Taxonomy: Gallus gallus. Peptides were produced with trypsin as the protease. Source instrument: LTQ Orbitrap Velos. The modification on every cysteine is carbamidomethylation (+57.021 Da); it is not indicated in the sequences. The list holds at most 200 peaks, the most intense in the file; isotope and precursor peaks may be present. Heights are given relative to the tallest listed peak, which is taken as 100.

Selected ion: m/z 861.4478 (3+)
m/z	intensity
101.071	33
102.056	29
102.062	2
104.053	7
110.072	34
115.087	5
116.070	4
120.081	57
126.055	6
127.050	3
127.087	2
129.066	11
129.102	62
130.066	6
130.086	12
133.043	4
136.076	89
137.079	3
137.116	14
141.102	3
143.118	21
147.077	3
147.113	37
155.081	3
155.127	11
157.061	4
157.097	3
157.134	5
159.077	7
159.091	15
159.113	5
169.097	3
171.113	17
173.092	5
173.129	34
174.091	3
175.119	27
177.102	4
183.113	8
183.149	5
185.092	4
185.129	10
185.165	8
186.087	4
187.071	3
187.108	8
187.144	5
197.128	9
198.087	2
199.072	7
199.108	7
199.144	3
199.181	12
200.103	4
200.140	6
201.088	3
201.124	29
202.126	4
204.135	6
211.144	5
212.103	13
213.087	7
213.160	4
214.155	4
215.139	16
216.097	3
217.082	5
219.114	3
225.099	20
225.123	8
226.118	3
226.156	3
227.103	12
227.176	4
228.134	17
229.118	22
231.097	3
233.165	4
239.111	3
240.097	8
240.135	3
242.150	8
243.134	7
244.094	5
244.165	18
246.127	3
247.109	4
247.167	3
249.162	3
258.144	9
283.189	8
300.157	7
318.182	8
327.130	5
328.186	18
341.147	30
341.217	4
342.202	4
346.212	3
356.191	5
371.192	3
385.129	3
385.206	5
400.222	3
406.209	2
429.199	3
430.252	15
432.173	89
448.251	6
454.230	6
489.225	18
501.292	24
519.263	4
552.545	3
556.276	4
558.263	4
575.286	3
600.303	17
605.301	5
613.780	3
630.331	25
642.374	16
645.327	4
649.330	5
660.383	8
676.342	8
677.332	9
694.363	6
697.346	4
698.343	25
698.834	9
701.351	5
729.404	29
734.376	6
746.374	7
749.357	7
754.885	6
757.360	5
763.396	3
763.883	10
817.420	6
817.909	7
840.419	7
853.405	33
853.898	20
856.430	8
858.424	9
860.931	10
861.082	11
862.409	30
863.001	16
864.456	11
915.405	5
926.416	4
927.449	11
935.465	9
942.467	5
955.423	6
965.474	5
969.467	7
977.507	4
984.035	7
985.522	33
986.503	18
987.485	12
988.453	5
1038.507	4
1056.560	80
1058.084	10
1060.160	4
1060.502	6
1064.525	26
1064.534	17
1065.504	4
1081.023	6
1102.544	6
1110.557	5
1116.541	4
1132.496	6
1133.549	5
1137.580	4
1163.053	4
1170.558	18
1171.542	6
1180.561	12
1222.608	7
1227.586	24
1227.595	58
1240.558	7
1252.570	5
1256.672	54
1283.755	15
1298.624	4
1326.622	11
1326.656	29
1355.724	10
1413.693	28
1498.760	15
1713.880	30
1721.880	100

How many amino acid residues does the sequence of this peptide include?
Residues: 22.

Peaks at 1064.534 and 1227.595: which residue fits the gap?
They sit 163.061 apart, and that matches tyrosine (Y) (residue mass 163.063).

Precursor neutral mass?
2581.322 Da, where the mass equals 3 times (m/z − 1.00728).

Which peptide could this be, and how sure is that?
* R(+10)K(+8)LEDTSSEYVSLAQQVEAFQK(+8) - very high

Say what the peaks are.
136.076 immonium Y | 1056.560 y(9) | 1227.595 b(10) | 120.081 immonium F | 1256.672 y(11) | 101.071 immonium Q | 985.522 y(8) | 102.056 immonium E | 1326.656 b(11) | 729.404 y(6) | 1413.693 b(12) | 630.331 y(5) | 698.343 b(12)-H2O 2+ | 501.292 y(4) | 1064.534 b(9) | 642.374 b(5)-H2O | 430.252 y(3) | 137.116 y(1)-H2O | 155.127 y(1) | 763.883 b(13) 2+ | 1355.724 y(12) | 698.834 b(12)-NH3 2+ | 660.383 b(5) | 283.189 y(2) | 300.157 int. VEA | 840.419 y(7)-NH3 | 754.885 b(13)-H2O 2+ | 605.301 b(10)-H2O 2+ | 356.191 int. QQV | 137.079 immonium Y 13C | 400.222 int. SLAQ

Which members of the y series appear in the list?
y1, y2, y3, y4, y5, y6, y8, y9, y11 and y12.

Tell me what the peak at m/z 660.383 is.
m/z 660.383 is b(5): the first 5 residues (RKLED), charge 1+.

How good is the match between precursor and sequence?
Theoretical m/z 861.4484; mass error -0.7 ppm.